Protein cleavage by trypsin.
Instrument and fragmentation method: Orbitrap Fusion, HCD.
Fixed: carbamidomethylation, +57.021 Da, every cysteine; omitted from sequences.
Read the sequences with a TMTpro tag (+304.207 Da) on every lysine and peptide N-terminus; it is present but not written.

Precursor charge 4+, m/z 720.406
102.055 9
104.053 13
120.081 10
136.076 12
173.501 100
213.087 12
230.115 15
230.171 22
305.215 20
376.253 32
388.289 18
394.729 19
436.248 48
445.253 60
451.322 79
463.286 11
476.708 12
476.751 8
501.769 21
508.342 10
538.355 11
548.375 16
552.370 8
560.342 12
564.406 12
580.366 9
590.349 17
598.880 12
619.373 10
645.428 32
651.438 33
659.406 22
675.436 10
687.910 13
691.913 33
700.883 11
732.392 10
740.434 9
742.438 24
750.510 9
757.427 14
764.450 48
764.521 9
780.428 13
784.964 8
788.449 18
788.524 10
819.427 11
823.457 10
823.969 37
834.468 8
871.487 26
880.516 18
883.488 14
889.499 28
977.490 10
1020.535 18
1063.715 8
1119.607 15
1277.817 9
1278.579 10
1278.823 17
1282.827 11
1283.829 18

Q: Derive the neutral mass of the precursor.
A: Taking the proton mass 1.00728 off the m/z and then multiplying by 4 gives 2877.595 Da.

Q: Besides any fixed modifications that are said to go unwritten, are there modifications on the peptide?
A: Modifications to report: none.

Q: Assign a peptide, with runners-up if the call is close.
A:
- APSVETMVLYTGEKPSEK [99%]

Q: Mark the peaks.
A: 102.055: immonium E, 104.053: immonium M, 136.076: immonium Y, 305.215: tag ion, 376.253: b1, 445.253: TMVL internal, 451.322: y1, 560.342: b3, 580.366: y2, 598.880: y5²⁺, 619.373: GEK internal, 659.406: b4, 691.913: y7²⁺, 742.438: y8²⁺, 764.450: y4, 788.449: b5, 823.969: y9²⁺, 871.487: b6-H2O, 880.516: y10²⁺, 889.499: b6, 1020.535: b7, 1119.607: b8